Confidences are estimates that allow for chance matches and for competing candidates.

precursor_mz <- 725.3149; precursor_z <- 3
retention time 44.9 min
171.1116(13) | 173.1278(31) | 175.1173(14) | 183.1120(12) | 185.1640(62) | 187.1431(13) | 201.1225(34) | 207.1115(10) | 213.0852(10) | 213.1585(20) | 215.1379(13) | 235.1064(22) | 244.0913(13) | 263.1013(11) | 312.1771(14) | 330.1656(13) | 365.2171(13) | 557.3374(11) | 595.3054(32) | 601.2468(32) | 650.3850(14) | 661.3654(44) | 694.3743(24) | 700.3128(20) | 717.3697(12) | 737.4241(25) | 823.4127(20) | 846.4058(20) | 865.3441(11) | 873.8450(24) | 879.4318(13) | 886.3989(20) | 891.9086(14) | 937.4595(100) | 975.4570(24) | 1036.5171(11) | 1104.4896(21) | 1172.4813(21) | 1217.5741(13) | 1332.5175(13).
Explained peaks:
175.1173,y1
312.1771,y2
601.2468,y4
700.3128,y5
886.3989,y6
1172.4813,y9
1332.5175,y10
873.8450,y14++
201.1225,b2
865.3441,y14-NH3++
183.1120,b2-H2O
173.1278,a2
Candidates, best first:
1. VTINPDTTC(+57.02)GNDWVC(+57.02)EHR, secure, 99%
Chemical formula: C89H136N28O32S2 | Matched intensity: 29% | Bonds covered: 9 of 17 | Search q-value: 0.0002 | Termini: one end was not made by the enzyme

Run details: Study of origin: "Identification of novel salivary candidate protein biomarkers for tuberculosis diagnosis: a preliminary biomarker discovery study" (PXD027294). The sample was sourced from Homo sapiens. Sample details: material: saliva. Peptides were produced with trypsin as the protease. Spectra were acquired by HCD fragmentation; the instrument was Q Exactive.